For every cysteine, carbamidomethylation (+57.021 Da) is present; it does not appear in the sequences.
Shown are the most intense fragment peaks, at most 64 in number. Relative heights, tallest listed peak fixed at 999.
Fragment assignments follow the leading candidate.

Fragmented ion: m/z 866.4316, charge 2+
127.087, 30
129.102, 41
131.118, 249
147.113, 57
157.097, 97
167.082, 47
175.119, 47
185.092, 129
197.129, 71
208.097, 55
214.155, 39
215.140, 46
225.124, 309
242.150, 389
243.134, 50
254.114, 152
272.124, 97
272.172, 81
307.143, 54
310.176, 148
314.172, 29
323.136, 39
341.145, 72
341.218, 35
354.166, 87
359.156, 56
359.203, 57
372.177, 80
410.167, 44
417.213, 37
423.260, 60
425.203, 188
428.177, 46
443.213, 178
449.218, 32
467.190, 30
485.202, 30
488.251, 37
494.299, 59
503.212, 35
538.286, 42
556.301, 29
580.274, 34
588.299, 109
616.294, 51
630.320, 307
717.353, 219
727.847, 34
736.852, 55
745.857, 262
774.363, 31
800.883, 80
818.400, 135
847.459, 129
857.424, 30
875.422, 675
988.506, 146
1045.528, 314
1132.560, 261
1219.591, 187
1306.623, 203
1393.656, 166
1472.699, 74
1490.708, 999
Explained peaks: {"y1 +R": 175.119, "y2 +P": 272.172, "y3 +S": 359.203, "y6 +PSS": 630.320, "y7 +S": 717.353, "y8 +T": 818.400, "y9 +G": 875.422, "y10 +L": 988.506, "y11 +G": 1045.528, "y12 +S": 1132.560, "y13 +S": 1219.591, "y14 +S": 1306.623, "y15 +S": 1393.656, "y16 +P": 1490.708, "y16^2": 745.857, "b2 +LQ": 242.150, "y16-H2O": 1472.699, "y16-H2O^2": 736.852, "y17-H2O^2": 800.883, "b2-NH3": 225.124, "a2": 214.155, "internal PS-CO": 157.097, "internal PS-H2O": 167.082, "internal PS": 185.092, "internal PSS-H2O": 254.114, "internal PSS": 272.124, "internal PSSS": 359.156, "internal PSSSSG": 503.212}
Sequences that fit:
1) LQPSSSSGLGTSPSSSPR (very strong)
Mods: none; Elemental formula: C70H118N22O29; Error: +3.0 ppm; Bonds covered: 14 of 17; Source protein: Synaptojanin-1 (SYNJ1, O43426); Taxon: Homo sapiens; Order not fixed by the main ion series: L1-Q2, P13-S15

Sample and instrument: The sample analysed here came from Homo sapiens. The sample: clinical group: histologically normal; time: adult; material: frontal cortex; extract: basic reversed-phase peptide fractionation; method: basic reversed-phase fractionation, LTQ Orbitrap Elite; fraction: 24. Acquired with HCD fragmentation.